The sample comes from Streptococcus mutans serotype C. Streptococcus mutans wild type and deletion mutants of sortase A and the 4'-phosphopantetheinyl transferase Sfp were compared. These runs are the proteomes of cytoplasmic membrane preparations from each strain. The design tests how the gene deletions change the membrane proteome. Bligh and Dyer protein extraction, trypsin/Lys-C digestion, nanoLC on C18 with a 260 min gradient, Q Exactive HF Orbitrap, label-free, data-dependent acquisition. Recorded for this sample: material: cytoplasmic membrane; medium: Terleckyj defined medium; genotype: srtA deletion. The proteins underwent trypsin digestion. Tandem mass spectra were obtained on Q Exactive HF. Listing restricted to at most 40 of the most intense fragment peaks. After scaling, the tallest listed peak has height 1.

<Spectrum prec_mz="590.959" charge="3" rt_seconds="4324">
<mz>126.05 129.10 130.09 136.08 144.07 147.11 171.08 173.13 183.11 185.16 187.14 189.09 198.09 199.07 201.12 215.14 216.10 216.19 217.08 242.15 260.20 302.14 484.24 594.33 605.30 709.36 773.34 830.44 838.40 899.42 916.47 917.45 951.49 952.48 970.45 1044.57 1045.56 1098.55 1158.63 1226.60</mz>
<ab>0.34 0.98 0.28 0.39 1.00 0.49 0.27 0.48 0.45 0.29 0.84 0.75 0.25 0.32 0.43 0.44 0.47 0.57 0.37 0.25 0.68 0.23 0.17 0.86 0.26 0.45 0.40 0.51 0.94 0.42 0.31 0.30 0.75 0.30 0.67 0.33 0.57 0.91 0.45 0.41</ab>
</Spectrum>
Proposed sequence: DTNTLQFIEDYRQK
Confidence: 99%
PTMs: none
Calculated monoisotopic mass: 1769.8584 Da
Explained intensity: 42%
Bonds covered: 8 of 13
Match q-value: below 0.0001
From protein: Glutamate--tRNA ligase (gltX, Q8DVX9)
Location: 260-273
Measured neutral mass: 1769.855 Da
Fragment ions:
129.10,y(1)-H2O
838.40,y(6)
1098.55,y(8)
594.33,y(4)
951.49,y(7)
189.09,a(2)
147.11,y(1)
709.36,y(5)
1226.60,y(9)
136.08,imm. Y
217.08,b(2)
199.07,b(2)-H2O
130.09,y(1)-NH3
605.30,y(9)-NH3++